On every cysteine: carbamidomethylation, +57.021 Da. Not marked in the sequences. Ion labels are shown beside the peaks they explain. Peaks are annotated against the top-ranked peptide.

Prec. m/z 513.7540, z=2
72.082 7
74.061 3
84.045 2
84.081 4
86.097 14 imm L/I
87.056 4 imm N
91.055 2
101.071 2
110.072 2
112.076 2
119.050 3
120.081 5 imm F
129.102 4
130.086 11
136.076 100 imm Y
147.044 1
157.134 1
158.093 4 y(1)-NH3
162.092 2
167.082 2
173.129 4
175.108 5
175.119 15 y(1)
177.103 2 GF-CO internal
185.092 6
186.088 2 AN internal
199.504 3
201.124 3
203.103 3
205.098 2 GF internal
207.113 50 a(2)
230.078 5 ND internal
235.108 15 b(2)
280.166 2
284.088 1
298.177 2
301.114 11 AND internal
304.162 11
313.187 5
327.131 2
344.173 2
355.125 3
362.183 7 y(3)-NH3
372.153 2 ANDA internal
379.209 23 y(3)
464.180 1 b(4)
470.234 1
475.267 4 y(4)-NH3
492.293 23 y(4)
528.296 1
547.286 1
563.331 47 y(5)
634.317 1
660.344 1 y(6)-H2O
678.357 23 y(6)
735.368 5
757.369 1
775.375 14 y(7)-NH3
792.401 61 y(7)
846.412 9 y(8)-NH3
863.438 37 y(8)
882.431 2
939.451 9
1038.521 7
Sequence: YANDAIGFR
Match probability: 99%
Molecular formula: C46H67N13O14; Bonds covered: 7 of 8; Protein match: Sulfatase-modifying factor enzyme-like domain-containing protein (TPHV1_80003, A0A0B7H1Y9); Residues: 346-354; Observed mass: 1025.493 Da; Residues whose order the peaks leave open: G7-F8
Probable second peptide in the scan: TTPSIVGFTSKDER [z=3] - 203.10 (b(2)), 304.16 (y(2)), 547.29 (y(4)), 634.32 (y(5)), 735.37 (y(6)), 882.43 (y(7)), 939.45 (y(8)), 1038.52 (y(9))

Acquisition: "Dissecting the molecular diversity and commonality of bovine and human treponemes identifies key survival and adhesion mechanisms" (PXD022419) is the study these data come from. Conditions of this sample: organism: Treponema phagedenis; material: cell pellet. The peptides come from proteins digested with trypsin. What were the spectra measured on? Q Exactive.